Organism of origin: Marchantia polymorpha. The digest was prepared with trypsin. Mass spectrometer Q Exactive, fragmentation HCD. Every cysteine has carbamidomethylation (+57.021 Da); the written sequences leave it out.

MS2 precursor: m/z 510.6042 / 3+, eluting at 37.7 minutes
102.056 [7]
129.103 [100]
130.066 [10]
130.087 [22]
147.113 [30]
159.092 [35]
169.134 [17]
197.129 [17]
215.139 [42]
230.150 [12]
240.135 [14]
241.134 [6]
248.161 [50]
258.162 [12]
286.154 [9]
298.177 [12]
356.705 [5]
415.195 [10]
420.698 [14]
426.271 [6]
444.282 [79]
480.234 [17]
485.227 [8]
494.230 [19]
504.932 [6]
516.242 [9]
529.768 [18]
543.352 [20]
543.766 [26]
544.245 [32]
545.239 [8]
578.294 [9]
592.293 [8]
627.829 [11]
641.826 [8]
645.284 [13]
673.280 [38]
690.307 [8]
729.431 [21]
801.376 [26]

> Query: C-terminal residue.
Lysine [K].

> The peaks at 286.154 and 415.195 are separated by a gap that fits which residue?
They sit 129.041 apart, and that matches glutamate (E) (residue mass 129.043).

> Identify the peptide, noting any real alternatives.
1) REEEEKWVPVTK: 99%

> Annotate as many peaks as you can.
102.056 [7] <Imm-E>
129.103 [100] <y1-H2O>
130.066 [10] <none>
130.087 [22] <y1-NH3>
147.113 [30] <y1>
159.092 [35] <Imm-W>
169.134 [17] <int. VP-CO>
197.129 [17] <int. VP>
215.139 [42] <none>
230.150 [12] <y2-H2O>
240.135 [14] <none>
241.134 [6] <none>
248.161 [50] <y2>
258.162 [12] <none>
286.154 [9] <b2>
298.177 [12] <int. PVT>
356.705 [5] <y6-NH3²⁺>
415.195 [10] <b3>
420.698 [14] <none>
426.271 [6] <y4-H2O>
444.282 [79] <y4>
480.234 [17] <none>
485.227 [8] <b7-H2O²⁺>
494.230 [19] <b7²⁺>
504.932 [6] <precursor-NH3³⁺>
516.242 [9] <none>
529.768 [18] <none>
543.352 [20] <y5>
543.766 [26] <b8²⁺>
544.245 [32] <none>
545.239 [8] <none>
578.294 [9] <none>
592.293 [8] <b9²⁺>
627.829 [11] <none>
641.826 [8] <b10²⁺>
645.284 [13] <a5>
673.280 [38] <b5>
690.307 [8] <none>
729.431 [21] <y6>
801.376 [26] <b6>

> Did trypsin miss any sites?
2, on the C-terminal side of R1 and K6.

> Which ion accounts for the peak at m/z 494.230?
m/z 494.230 is labelled b7²⁺, which refers to the first 7 residues (REEEEKW), charge 2+.